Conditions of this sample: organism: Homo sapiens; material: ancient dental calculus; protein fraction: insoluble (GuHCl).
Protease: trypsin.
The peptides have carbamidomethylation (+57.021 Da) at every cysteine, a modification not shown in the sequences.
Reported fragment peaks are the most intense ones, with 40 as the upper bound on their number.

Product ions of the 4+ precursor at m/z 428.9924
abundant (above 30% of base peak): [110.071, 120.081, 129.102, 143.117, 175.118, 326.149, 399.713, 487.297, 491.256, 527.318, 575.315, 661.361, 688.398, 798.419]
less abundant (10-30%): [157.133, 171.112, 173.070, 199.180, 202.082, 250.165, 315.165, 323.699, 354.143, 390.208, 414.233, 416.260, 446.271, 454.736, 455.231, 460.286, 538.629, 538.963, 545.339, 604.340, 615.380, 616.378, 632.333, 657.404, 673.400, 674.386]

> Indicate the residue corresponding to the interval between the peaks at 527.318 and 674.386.
The match is phenylalanine (F): gap 147.068, residue mass 147.068.

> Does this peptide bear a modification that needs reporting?
No modification to report.

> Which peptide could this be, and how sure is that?
LGKDLFIQHGLTTNR, firm, 99%

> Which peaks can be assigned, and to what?
110.071 [imm H], 120.081 [imm F], 143.117 [a2], 171.112 [b2], 175.118 [y1], 390.208 [y3], 399.713 [y7 2+], 414.233 [b4], 454.736 [y8-H2O 2+], 455.231 [y8-NH3 2+], 491.256 [y4], 527.318 [b5], 604.340 [y5], 661.361 [y6], 674.386 [b6], 798.419 [y7]

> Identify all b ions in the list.
b2, b4, b5 and b6.

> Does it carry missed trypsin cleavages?
The peptide has 1, after K3.

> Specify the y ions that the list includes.
y1, y3, y4, y5, y6 and y7.

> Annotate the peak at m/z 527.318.
That's b5 at m/z 527.318, in other words the first 5 residues (LGKDL), charge 1+.